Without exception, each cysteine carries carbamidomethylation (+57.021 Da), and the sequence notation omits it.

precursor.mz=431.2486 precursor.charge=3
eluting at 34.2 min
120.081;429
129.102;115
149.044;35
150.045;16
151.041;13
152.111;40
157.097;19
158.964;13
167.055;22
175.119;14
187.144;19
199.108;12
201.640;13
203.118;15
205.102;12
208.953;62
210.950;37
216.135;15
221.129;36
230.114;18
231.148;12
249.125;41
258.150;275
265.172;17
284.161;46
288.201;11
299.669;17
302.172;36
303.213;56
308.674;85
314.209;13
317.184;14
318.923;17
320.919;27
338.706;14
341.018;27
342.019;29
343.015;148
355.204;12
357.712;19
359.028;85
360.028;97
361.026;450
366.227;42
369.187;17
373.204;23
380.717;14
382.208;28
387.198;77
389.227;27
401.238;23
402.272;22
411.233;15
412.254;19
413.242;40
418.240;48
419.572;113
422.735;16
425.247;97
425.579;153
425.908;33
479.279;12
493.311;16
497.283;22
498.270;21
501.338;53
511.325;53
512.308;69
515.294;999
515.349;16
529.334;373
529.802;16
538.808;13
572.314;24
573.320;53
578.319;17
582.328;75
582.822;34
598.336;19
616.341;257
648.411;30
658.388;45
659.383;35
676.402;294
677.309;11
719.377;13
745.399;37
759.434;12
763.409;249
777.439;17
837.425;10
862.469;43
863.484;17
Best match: KSTIVFTPDRK [99%]
Monoisotopic mass: 1290.7296 Da
Error: -4.3 ppm
Share of listed intensity explained: 73%
Taxon: Schizosaccharomyces pombe
Precursor neutral mass: 1290.724 Da
Order not fixed by the main ion series: none
What each peak is: 120.081 = imm(F), 129.102 = y1-H2O+, 152.111 = y2++, 199.108 = b2-NH3+, 216.135 = b2+, 221.129 = int. FT-CO, 249.125 = int. FT, 258.150 = y4++, 265.172 = b5++, 284.161 = int. STI-H2O, 299.669 = y5-H2O++, 302.172 = int. STI, 303.213 = y2+, 308.674 = y5++, 314.209 = int. TIV, 317.184 = b3+, 338.706 = b6++, 369.187 = int. PDR, 373.204 = y6-H2O++, 380.717 = b7-NH3++, 382.208 = y6++, 389.227 = b7++, 401.238 = int. STIV, 412.254 = b4-H2O+, 413.242 = b4-NH3+, 418.240 = y3+, 422.735 = y7-H2O++, 425.247 = precursor-H2O+++, 425.579 = precursor-NH3+++, 479.279 = y8-H2O++, 497.283 = y4-H2O+, 498.270 = y4-NH3+, 501.338 = a5+, 511.325 = b5-H2O+, 512.308 = b5-NH3+, 515.294 = y4+, 529.334 = b5+, 529.802 = y9-H2O++, 538.808 = y9++, 573.320 = b10++, 582.328 = y10++, 598.336 = y5-H2O+, 616.341 = y5+, 648.411 = a6+, 658.388 = b6-H2O+, 659.383 = b6-NH3+, 676.402 = b6+, 745.399 = y6-H2O+, 759.434 = b7-H2O+, 763.409 = y6+, 862.469 = y7+

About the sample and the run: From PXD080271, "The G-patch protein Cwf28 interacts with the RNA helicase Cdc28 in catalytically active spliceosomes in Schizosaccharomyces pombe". The sample was sourced from Schizosaccharomyces pombe. Sample details: strain: h- cwf28-TAP::KanMX4; genotype: Cwf28 C-terminally TAP-tagged; material: tandem affinity purification eluate from cells; treatment: bait: Cwf28-TAP; medium: YE + 5S, 32 °C; extract: tandem affinity purification, tryptic digest. The proteins were cleaved with trypsin. Instrument: LTQ Orbitrap Elite; fragmentation: HCD.